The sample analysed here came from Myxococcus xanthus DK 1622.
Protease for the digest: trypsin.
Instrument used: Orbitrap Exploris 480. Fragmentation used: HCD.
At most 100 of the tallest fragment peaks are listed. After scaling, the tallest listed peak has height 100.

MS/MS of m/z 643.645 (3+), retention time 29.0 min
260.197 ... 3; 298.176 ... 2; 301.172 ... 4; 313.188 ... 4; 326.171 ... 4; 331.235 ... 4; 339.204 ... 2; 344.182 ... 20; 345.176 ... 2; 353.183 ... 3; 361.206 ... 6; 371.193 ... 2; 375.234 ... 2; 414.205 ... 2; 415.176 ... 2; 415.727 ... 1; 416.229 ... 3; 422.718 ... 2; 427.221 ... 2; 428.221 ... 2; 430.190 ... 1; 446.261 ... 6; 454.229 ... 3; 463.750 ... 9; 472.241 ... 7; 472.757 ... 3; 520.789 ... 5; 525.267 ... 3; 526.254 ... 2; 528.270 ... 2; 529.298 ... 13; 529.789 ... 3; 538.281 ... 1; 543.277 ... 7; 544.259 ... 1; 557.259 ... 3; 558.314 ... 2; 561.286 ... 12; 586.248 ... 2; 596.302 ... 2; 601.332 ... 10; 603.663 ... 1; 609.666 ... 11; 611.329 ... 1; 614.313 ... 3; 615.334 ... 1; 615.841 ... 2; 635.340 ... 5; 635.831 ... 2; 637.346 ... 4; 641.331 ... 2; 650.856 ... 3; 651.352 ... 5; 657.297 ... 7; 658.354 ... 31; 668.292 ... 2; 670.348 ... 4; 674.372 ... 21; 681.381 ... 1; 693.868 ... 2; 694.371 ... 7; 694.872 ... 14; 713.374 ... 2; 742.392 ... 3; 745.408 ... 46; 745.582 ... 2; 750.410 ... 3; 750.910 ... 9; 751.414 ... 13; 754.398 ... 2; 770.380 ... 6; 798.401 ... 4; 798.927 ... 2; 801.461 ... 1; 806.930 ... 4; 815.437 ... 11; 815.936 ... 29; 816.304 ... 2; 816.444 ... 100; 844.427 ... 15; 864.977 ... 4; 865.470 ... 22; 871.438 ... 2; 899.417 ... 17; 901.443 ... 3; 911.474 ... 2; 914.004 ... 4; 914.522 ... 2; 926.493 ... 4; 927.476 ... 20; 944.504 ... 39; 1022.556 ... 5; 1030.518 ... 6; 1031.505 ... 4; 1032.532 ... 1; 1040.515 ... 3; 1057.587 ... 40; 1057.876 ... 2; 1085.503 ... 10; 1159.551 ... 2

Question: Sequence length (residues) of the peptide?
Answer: Residue count: 17.

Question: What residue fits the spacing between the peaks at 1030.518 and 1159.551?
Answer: The interval measures 129.033 and matches glutamate (E), residue mass 129.043.

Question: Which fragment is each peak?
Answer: y3 at 375.234 | y5 at 601.332 | y5++ at 301.172 | y6 at 658.354 | y7 at 844.427 | y7++ at 422.718 | y8 at 1030.518 | y9 at 1159.551 | b6 at 586.248 | b7 at 657.297 | b8 at 770.380 | b9 at 899.417 | b10 at 1085.503 | y6-NH3 at 641.331 | y7-NH3++ at 414.205

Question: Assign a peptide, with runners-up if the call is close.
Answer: {"GRGEGEAIEWWGPELSR": "99%"}
Likely also present: TELQAALDDALK (2+), giving y2 at 260.197 | y3 at 331.235 | b3 at 344.182 | y4 at 446.261 | b4 at 472.241 | b5 at 543.277 | y5 at 561.286 | b6 at 614.313 | y6 at 674.372 | y7 at 745.408 | y8 at 816.444 | y9 at 944.504 | y10 at 1057.587